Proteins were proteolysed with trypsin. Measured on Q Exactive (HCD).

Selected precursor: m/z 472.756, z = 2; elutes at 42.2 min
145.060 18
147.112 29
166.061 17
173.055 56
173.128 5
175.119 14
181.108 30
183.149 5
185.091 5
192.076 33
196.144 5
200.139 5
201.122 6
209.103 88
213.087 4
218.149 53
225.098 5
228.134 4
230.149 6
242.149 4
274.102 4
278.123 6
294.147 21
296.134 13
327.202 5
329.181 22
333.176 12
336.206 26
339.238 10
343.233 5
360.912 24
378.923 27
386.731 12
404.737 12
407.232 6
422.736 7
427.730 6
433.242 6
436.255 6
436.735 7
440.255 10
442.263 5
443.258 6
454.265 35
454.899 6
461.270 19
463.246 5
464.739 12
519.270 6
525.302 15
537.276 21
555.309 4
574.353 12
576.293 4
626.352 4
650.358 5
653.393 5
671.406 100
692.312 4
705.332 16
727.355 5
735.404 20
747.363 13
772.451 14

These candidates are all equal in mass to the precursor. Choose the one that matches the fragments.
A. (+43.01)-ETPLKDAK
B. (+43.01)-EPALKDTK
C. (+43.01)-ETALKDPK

A, sequence (+43.01)-ETPLKDAK. b and y ions matched in the spectrum: 12 for A, 4 for B and 7 for C.

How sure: strong
Fragment annotation:
145.060  a1
147.112  y1
173.055  b1
200.139  y2-18
201.122  y2-17
218.149  y2
274.102  b2
327.202  y6-18^2
333.176  y3
336.206  y6^2
339.238  int PLK
386.731  y7^2
443.258  y4-18
454.265  int PLKD
461.270  y4
525.302  int PLKDA
574.353  y5
653.393  y6-18
671.406  y6
727.355  b6
772.451  y7